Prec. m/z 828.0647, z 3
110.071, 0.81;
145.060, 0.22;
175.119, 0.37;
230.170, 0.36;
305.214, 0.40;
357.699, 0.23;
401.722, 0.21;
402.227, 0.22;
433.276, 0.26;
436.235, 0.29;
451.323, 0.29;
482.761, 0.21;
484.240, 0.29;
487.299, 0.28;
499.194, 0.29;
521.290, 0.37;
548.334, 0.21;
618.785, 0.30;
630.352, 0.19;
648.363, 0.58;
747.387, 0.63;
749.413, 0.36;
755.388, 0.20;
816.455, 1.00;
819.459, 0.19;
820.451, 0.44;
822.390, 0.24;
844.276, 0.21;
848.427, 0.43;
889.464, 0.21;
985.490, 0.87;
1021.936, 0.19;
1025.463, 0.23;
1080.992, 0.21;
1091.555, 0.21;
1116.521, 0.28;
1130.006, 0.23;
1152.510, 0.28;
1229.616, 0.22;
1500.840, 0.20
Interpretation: [+304.2071]-QNTTASGC[+57.0215]ELMHTEMQALR
Est. probability: 0.99
Alternatives: none close
Intensity explained: 58%; Backbone bonds with an ion: 11 of 18; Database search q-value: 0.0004; Taxon: Homo sapiens; Stretches of unproven order: N2-T3, S6-E9, E14-M15, Q16-L18
Fragment assignments:
110.071, 0.81 (Imm-H);
145.060, 0.22 (internal SG);
175.119, 0.37 (y1);
230.170, 0.36 (?);
305.214, 0.40 (intact tag);
357.699, 0.23 (?);
401.722, 0.21 (?);
402.227, 0.22 (?);
433.276, 0.26 (b1);
436.235, 0.29 (?);
451.323, 0.29 (?);
482.761, 0.21 (?);
484.240, 0.29 (y8-18(2+));
487.299, 0.28 (y4);
499.194, 0.29 (internal MHTE);
521.290, 0.37 (?);
548.334, 0.21 (?);
618.785, 0.30 (?);
630.352, 0.19 (b3-18);
648.363, 0.58 (b3);
747.387, 0.63 (y6);
749.413, 0.36 (b4);
755.388, 0.20 (?);
816.455, 1.00 (?);
819.459, 0.19 (?);
820.451, 0.44 (b5);
822.390, 0.24 (p-17(3+));
844.276, 0.21 (?);
848.427, 0.43 (y7);
889.464, 0.21 (b6-18);
985.490, 0.87 (y8);
1021.936, 0.19 (?);
1025.463, 0.23 (y18(2+));
1080.992, 0.21 (?);
1091.555, 0.21 (?);
1116.521, 0.28 (y9);
1130.006, 0.23 (?);
1152.510, 0.28 (?);
1229.616, 0.22 (y10);
1500.840, 0.20 (?)

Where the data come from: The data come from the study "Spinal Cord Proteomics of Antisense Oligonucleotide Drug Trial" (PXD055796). Organism: Homo sapiens. The protease used was trypsin. MS/MS on Orbitrap Astral, fragmentation by HCD.